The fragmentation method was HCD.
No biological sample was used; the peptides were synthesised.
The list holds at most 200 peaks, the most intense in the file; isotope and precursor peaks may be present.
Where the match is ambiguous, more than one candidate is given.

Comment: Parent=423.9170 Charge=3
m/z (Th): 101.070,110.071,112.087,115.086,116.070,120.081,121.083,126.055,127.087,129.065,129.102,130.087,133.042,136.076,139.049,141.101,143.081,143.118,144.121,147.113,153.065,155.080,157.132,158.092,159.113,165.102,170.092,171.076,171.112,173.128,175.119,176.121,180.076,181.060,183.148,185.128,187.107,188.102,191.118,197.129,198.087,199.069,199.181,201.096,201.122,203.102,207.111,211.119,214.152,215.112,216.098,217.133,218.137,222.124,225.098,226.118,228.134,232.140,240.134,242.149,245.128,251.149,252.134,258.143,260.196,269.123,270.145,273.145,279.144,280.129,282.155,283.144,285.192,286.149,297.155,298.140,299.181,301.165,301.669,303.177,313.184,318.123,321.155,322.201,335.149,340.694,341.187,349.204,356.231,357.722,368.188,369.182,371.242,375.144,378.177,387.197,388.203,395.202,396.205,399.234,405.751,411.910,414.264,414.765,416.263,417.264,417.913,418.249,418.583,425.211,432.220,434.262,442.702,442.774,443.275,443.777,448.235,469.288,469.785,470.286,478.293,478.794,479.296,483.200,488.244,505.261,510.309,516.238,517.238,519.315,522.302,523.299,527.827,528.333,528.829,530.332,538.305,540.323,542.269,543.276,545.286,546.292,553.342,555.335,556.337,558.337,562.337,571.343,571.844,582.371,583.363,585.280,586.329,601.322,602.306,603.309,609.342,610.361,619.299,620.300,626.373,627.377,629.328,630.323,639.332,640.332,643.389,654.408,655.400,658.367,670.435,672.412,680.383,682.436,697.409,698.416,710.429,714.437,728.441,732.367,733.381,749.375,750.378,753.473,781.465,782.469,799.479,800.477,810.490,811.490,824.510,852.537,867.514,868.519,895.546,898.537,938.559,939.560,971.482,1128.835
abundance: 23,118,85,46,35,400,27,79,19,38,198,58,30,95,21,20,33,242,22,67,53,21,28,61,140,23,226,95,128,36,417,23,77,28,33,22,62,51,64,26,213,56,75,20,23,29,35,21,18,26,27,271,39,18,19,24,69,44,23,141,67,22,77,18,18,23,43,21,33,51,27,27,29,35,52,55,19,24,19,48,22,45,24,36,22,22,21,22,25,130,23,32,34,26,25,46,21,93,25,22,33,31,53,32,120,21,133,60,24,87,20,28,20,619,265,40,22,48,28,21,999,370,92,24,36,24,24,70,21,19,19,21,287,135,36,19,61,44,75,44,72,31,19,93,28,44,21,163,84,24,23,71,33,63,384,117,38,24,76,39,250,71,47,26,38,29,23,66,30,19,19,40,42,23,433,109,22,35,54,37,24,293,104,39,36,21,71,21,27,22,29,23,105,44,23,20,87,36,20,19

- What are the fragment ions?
  a1 at 101.070; imm. R-NH3 at 112.087; int(AA-CO) at 115.086; int(AG) at 129.065; int(AA) at 143.081; int(VA-CO) at 143.118; int(VA-CO) isotope at 144.121; int(LA-CO) at 157.132; y1-NH3 at 158.092; int(SV-CO) at 159.113; int(VA) at 171.112; y1 at 175.119; y1 isotope at 176.121; int(LA) at 185.128; int(SV) at 187.107; a2 at 188.102; b2-H2O at 198.087; b2-NH3 at 199.069; b2 at 216.098; int(VAG) at 228.134; int(SVA-H2O) at 240.134; int(LQ) at 242.149; int(SVA) at 258.143; y2-NH3 at 286.149; b3-H2O at 297.155; b3-NH3 at 298.140; int(AAR) at 299.181; y2 at 303.177; int(AGLA) at 313.184; y5++ at 322.201; y6++ at 357.722; y3-NH3 at 399.234; y7-NH3++ at 405.751; y7++ at 414.264; y7++ isotope at 414.765; y3 at 416.263; y3 isotope at 417.264; prec-H2O+++ at 417.913; prec-H2O+++ isotope at 418.249; prec-H2O+++ 2nd isotope at 418.583; y8-NH3++ at 434.262; y8++ at 442.774; y8++ isotope at 443.275; y8++ 2nd isotope at 443.777; int(ARLQ) at 469.288; y9++ at 478.293; y9++ isotope at 478.794; y9++ 2nd isotope at 479.296; y10-NH3++ at 519.315; y10++ at 527.827; y10++ isotope at 528.333; y4-NH3 at 555.335; y4-NH3 isotope at 556.337; y11-H2O++ at 562.337; y11++ at 571.343; y11++ isotope at 571.844; y5-NH3 at 626.373; y5-NH3 isotope at 627.377; y6-NH3 at 697.409; y6-NH3 isotope at 698.416; y6 at 714.437; y7-NH3 at 810.490; y7-NH3 isotope at 811.490; y8-NH3 at 867.514; y8-NH3 isotope at 868.519; y9-NH3 at 938.559; y9-NH3 isotope at 939.560

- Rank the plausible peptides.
  QSVAGLAARLQR
Estimated confidence: secure

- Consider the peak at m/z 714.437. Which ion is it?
  The peak at m/z 714.437 is the ion y6, which here means the last 6 residues (AARLQR), charge 1+.